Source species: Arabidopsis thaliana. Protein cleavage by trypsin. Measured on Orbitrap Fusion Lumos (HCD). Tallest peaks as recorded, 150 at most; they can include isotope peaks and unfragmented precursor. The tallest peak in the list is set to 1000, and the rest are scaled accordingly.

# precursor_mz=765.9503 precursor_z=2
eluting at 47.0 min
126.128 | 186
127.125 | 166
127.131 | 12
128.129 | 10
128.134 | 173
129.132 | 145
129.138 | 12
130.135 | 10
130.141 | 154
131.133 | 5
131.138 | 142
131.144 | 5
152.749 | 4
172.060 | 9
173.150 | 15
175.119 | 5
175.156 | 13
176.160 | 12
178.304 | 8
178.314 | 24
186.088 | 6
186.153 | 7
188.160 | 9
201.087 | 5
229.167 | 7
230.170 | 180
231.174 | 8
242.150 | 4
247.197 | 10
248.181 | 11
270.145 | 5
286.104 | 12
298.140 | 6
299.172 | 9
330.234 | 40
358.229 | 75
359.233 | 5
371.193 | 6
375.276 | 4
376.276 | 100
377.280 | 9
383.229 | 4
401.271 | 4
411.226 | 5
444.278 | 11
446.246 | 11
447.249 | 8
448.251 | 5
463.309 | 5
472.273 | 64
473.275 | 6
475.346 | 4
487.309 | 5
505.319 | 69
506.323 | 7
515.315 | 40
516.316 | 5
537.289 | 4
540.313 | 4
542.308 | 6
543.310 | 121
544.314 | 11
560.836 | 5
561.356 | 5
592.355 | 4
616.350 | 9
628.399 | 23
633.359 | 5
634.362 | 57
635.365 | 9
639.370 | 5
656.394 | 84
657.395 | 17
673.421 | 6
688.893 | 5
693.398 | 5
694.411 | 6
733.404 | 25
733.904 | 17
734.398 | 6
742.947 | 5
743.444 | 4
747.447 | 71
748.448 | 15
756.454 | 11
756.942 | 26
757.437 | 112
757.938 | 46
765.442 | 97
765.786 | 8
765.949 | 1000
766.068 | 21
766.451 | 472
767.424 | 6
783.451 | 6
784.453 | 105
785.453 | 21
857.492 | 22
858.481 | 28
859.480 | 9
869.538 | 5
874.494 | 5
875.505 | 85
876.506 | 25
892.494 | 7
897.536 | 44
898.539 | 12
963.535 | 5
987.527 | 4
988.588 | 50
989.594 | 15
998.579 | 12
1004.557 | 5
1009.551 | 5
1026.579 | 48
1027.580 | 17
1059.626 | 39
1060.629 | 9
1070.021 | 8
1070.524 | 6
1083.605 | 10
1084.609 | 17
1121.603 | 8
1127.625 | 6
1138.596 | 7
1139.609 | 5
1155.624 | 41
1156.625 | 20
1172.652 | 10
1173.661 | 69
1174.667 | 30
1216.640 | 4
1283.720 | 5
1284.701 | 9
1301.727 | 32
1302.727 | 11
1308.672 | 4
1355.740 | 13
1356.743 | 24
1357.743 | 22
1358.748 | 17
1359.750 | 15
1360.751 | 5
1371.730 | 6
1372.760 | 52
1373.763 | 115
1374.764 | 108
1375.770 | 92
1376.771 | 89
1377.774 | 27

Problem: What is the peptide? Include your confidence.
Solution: [TMT6plex]-QNAIQLEEK[TMT6plex], 99%

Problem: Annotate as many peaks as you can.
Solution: 126.128: reporter ion; 127.125: reporter ion; 127.131: reporter ion; 128.129: reporter ion; 128.134: reporter ion; 129.132: reporter ion; 129.138: reporter ion; 130.135: reporter ion; 130.141: reporter ion; 131.133: reporter ion; 131.138: reporter ion; 131.144: reporter ion; 186.088: int NA; 230.170: cleaved tag; 231.174: cleaved tag isotope; 242.150: int IQ; 299.172: int NAI; 330.234: a1; 358.229: b1; 359.233: b1 isotope; 371.193: int QLE; 376.276: y1; 377.280: y1 isotope; 444.278: a2; 472.273: b2; 473.275: b2 isotope; 487.309: y2-H2O; 505.319: y2; 506.323: y2 isotope; 515.315: a3; 516.316: a3 isotope; 543.310: b3; 544.314: b3 isotope; 616.350: y3-H2O; 628.399: a4; 634.362: y3; 635.365: y3 isotope; 639.370: b4-NH3; 656.394: b4; 657.395: b4 isotope; 747.447: y4; 748.448: y4 isotope; 756.454: a5; 756.942: precursor-H2O²⁺; 757.437: precursor-NH3²⁺; 757.938: precursor-NH3²⁺ isotope; 765.949: precursor²⁺; 766.451: precursor²⁺ isotope; 784.453: b5; 785.453: b5 isotope; 857.492: y5-H2O; 858.481: y5-NH3; 859.480: y5-NH3 isotope; 869.538: a6; 875.505: y5; 876.506: y5 isotope; 897.536: b6; 898.539: b6 isotope; 988.588: y6; 989.594: y6 isotope; 998.579: a7; 1009.551: b7-NH3; 1026.579: b7; 1027.580: b7 isotope; 1059.626: y7; 1060.629: y7 isotope; 1127.625: a8; 1138.596: b8-NH3; 1155.624: b8; 1156.625: b8 isotope; 1173.661: y8; 1174.667: y8 isotope